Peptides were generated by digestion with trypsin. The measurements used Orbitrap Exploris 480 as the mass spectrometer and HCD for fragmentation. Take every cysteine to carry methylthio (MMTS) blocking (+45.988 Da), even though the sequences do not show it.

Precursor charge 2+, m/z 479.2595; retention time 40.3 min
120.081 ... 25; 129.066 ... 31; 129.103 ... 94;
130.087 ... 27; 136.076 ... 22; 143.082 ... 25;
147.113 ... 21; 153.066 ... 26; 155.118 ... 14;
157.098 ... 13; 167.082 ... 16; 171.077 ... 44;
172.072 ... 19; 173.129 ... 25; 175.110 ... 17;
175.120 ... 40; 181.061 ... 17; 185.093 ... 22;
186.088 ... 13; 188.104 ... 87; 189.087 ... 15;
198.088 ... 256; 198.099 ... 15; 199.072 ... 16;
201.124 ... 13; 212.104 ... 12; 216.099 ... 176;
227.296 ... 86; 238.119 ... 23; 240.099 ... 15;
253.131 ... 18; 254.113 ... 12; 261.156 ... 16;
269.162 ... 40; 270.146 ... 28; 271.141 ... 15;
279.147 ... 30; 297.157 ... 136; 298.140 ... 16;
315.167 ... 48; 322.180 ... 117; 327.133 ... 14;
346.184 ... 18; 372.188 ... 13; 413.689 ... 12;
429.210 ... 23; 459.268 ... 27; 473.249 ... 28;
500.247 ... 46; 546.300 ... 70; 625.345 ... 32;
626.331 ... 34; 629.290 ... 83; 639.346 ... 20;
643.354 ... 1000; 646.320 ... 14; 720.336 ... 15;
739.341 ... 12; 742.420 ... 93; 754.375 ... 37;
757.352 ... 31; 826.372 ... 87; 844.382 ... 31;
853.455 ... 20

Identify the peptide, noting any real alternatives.
NTVPSLGNR (0.99)

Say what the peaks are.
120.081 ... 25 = unassigned; 129.066 ... 31 = unassigned; 129.103 ... 94 = unassigned;
130.087 ... 27 = unassigned; 136.076 ... 22 = unassigned; 143.082 ... 25 = unassigned;
147.113 ... 21 = unassigned; 153.066 ... 26 = unassigned; 155.118 ... 14 = unassigned;
157.098 ... 13 = int(PS-CO); 167.082 ... 16 = int(PS-H2O); 171.077 ... 44 = unassigned;
172.072 ... 19 = int(GN); 173.129 ... 25 = int(TV-CO); 175.110 ... 17 = unassigned;
175.120 ... 40 = y1; 181.061 ... 17 = unassigned; 185.093 ... 22 = int(PS);
186.088 ... 13 = unassigned; 188.104 ... 87 = a2; 189.087 ... 15 = unassigned;
198.088 ... 256 = b2-H2O; 198.099 ... 15 = unassigned; 199.072 ... 16 = b2-NH3;
201.124 ... 13 = int(TV); 212.104 ... 12 = unassigned; 216.099 ... 176 = b2;
227.296 ... 86 = unassigned; 238.119 ... 23 = unassigned; 240.099 ... 15 = unassigned;
253.131 ... 18 = unassigned; 254.113 ... 12 = unassigned; 261.156 ... 16 = unassigned;
269.162 ... 40 = unassigned; 270.146 ... 28 = unassigned; 271.141 ... 15 = unassigned;
279.147 ... 30 = unassigned; 297.157 ... 136 = b3-H2O; 298.140 ... 16 = b3-NH3;
315.167 ... 48 = b3; 322.180 ... 117 = y6++; 327.133 ... 14 = unassigned;
346.184 ... 18 = y3; 372.188 ... 13 = int(SLGN); 413.689 ... 12 = unassigned;
429.210 ... 23 = unassigned; 459.268 ... 27 = y4; 473.249 ... 28 = unassigned;
500.247 ... 46 = unassigned; 546.300 ... 70 = y5; 625.345 ... 32 = y6-H2O;
626.331 ... 34 = y6-NH3; 629.290 ... 83 = unassigned; 639.346 ... 20 = unassigned;
643.354 ... 1000 = y6; 646.320 ... 14 = unassigned; 720.336 ... 15 = unassigned;
739.341 ... 12 = unassigned; 742.420 ... 93 = y7; 754.375 ... 37 = unassigned;
757.352 ... 31 = unassigned; 826.372 ... 87 = unassigned; 844.382 ... 31 = unassigned;
853.455 ... 20 = unassigned